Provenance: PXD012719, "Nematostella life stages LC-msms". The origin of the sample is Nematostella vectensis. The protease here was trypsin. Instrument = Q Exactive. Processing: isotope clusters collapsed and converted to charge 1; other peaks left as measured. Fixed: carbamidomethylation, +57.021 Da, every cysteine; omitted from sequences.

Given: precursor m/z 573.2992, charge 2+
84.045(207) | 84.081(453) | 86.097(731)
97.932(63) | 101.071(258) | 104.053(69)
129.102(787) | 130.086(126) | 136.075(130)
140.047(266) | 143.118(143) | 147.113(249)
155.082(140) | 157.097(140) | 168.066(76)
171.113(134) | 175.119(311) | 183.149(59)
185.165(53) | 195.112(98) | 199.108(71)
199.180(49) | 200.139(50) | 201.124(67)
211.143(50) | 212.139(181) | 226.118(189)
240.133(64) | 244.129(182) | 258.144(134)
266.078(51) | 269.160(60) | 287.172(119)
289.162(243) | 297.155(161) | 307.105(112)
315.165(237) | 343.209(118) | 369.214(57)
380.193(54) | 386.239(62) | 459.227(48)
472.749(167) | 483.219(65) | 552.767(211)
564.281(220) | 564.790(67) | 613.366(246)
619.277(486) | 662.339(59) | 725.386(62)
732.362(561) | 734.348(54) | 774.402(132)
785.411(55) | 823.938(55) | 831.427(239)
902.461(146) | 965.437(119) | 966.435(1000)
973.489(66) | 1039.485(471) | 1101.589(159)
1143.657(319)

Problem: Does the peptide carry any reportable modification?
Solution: None to report.

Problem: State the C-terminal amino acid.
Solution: R (arginine).

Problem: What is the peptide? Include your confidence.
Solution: {"VGSAVLTNDNR": "99%"}

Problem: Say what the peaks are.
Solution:
86.097,imm. L/I
129.102,a2
157.097,b2
175.119,y1
226.118,b3-H2O
240.133,internal SAV-H2O
244.129,b3
258.144,internal SAV
287.172,a4
289.162,y2
297.155,b4-H2O
315.165,b4
564.790,precursor-NH3²⁺
619.277,y5
725.386,b8-NH3
732.362,y6
831.427,y7
902.461,y8

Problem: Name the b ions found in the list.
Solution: b2, b3 and b4.

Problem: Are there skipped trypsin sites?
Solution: Zero missed sites.

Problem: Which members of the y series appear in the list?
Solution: y1, y2, y5, y6, y7 and y8.